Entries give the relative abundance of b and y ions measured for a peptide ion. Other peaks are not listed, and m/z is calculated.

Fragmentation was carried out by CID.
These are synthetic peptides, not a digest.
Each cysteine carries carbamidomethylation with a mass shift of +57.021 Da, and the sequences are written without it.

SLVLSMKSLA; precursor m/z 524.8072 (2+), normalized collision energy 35
201.123 29 b2+
203.139 19 y2+
290.171 3 y3+
300.192 23 b3+
318.673 10 y6++
375.215 10 y7++
380.225 6 b7++
413.276 26 b4+
418.266 13 y4+
423.741 35 b8++
424.749 45 y8++
480.283 100 b9++
481.291 32 y9++
500.308 26 b5+
549.307 10 y5+
631.348 13 b6+
636.339 26 y6+
749.423 29 y7+
759.443 16 b7+
846.475 29 b8+
848.491 29 y8+
959.559 10 b9+

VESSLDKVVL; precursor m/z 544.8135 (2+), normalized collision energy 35
229.118 17 b2+
231.170 22 y2+
316.150 4 b3+
403.182 1 b4+
429.732 19 b8++
430.758 4 y8++
458.334 2 y4+
479.266 100 b9++
495.279 2 y9++
516.266 8 b5+
573.361 13 y5+
631.293 7 b6+
686.445 4 y6+
759.388 7 b7+
773.477 5 y7+
858.457 88 b8+
860.509 48 y8+
957.525 88 b9+

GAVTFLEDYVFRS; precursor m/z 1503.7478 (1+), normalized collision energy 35
508.288 2 y4+
671.351 100 y5+
718.377 2 b7+
786.378 27 y6+
833.404 1 b8+
915.421 2 y7+
996.467 4 b9+
1028.505 5 y8+
1095.536 4 b10+
1175.573 8 y9+
1242.604 2 b11+
1276.621 5 y10+
1375.689 4 y11+
1398.705 40 b12+
1446.726 1 y12+

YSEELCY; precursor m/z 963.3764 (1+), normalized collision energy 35
342.112 19 y2+
380.145 3 b3+
455.196 19 y3+
509.188 17 b4+
584.238 8 y4+
622.272 69 b5+
713.281 9 y5+
782.303 100 b6+
800.313 6 y6+

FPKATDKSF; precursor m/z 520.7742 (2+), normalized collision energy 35
166.086 7 y1+
245.128 8 b2+
253.118 18 y2+
373.223 9 b3+
381.213 14 y3+
394.719 16 b7++
398.714 100 y7++
438.235 71 b8++
444.261 7 b4+
447.240 46 y8++
496.240 4 y4+
545.308 4 b5+
597.288 11 y5+
660.335 21 b6+
668.325 21 y6+
788.430 50 b7+
796.420 21 y7+
875.462 2 b8+
893.473 4 y8+

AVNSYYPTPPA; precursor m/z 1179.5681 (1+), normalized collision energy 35
482.261 69 y5+
535.251 4 b5+
645.324 45 y6+
698.314 52 b6+
795.367 6 b7+
808.388 4 y7+
895.420 3 y8+
896.415 100 b8+
993.468 5 b9+
1009.463 7 y9+
1090.520 7 b10+
1108.531 3 y10+

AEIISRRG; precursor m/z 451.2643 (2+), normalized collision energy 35
201.087 18 b2+
232.140 3 y2+
294.682 2 y5++
314.171 13 b3+
351.224 100 y6++
413.748 10 b7++
415.746 3 y7++
427.255 3 b4+
475.274 2 y4+
588.358 2 y5+
670.388 2 b6+
701.442 1 y6+

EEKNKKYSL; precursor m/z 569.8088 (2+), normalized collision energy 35
219.134 11 y2+
251.119 11 b4++
382.197 11 y3+
440.766 56 y7++
504.261 100 b8++
505.287 78 y8++
510.292 22 y4+
752.430 22 y6+

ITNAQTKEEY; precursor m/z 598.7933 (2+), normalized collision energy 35
182.081 25 y1+
215.139 14 b2+
311.124 12 y2+
329.182 8 b3+
379.214 2 b7++
399.187 4 y6++
400.219 19 b4+
434.706 6 y7++
440.166 3 y3+
443.735 11 b8++
491.727 11 y8++
508.256 100 b9++
528.278 17 b5+
542.251 6 y9++
568.261 21 y4+
629.325 9 b6+
669.309 36 y5+
757.420 12 b7+
797.368 30 y6+
868.405 18 y7+
886.463 45 b8+
982.448 50 y8+
1015.505 88 b9+
1083.495 5 y9+

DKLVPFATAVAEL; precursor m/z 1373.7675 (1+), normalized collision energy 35
456.282 2 b4+
553.334 1 b5+
603.335 2 y6+
674.372 1 y7+
700.403 10 b6+
771.440 17 b7+
872.488 15 b8+
918.493 61 y9+
943.525 39 b9+
1017.562 8 y10+
1042.593 88 b10+
1113.630 59 b11+
1130.646 2 y11+
1242.673 100 b12+
1258.741 35 y12+

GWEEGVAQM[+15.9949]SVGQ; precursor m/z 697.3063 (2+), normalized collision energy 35
204.098 1 y2+
244.108 15 b2+
373.151 3 b3+
390.198 3 y4+
502.193 6 b4+
537.234 10 y5+
559.215 3 b5+
658.283 80 b6+
665.292 30 y6+
729.320 16 b7+
736.329 100 y7+
835.398 2 y8+
857.379 9 b8+
892.419 12 y9+
1004.414 5 b9+
1021.462 10 y10+
1091.446 1 b10+
1150.505 1 y11+
1190.515 12 b11+
1247.536 12 b12+

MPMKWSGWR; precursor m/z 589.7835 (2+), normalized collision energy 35
175.119 16 y1+
229.101 9 b2+
244.622 4 b4++
253.130 1 y4++
346.169 2 y5++
360.141 19 b3+
361.198 7 y2+
381.177 2 b6++
409.688 3 b7++
410.217 11 y6++
418.220 7 y3+
475.737 19 y7++
488.236 18 b4+
502.728 8 b8++
505.252 28 y4+
524.263 100 y8++
674.315 12 b5+
691.331 69 y5+
761.347 8 b6+
818.369 4 b7+
819.426 37 y6+
950.466 17 y7+
1004.448 13 b8+
1047.519 12 y8+